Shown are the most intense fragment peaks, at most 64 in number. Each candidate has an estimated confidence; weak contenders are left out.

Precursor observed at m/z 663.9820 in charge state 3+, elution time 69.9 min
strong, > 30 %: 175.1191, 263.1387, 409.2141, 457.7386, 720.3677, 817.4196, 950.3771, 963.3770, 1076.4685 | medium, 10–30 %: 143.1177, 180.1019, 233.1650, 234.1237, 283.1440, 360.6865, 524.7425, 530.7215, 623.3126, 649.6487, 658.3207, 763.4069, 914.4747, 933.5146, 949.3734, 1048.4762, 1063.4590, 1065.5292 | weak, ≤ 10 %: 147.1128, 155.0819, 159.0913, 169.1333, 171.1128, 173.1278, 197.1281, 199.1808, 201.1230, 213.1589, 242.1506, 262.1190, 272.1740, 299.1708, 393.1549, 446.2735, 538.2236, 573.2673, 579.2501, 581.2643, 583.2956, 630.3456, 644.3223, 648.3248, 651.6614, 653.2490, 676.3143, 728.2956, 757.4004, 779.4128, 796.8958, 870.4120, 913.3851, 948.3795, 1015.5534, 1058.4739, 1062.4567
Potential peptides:
1. YFDLHGDDLPPPGLYDR [90%]
PTMs: none
Molecular formula: C92H128N22O28
Calculated mass: 1988.9268 Da
Precursor mass error: -1.3 ppm
Share of listed intensity explained: 58%
Bond coverage: 7 of 16
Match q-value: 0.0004
Protein match: DNA-binding transcriptional regulator NtrC (Pden_4129, A1B9J9)
Organism: Paracoccus denitrificans
Stretches of unproven order: Y1-H5, G6-D8, G13-D16
Peak assignments: {"internal GL-CO": 143.1177, "internal PG": 155.0819, "internal GL": 171.1128, "y1": 175.1191, "a2": 283.1440, "y6 2+": 360.6865, "y7 2+": 409.2141, "y8 2+": 457.7386, "y5": 623.3126, "b5": 676.3143, "y6": 720.3677, "y7": 817.4196, "y8": 914.4747, "b8": 963.3770, "a9": 1048.4762, "b9": 1076.4685}

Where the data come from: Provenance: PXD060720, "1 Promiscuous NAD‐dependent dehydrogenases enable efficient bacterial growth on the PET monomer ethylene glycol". Sampled organism(s): Paracoccus denitrificans SD1. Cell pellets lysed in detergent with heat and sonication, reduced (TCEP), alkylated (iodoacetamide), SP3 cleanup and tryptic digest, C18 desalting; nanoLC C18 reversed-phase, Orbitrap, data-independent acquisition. Recorded for this sample: material: cells. Digestion was done with trypsin. For these measurements the instrument was Orbitrap Exploris 480 and fragmentation was done by HCD.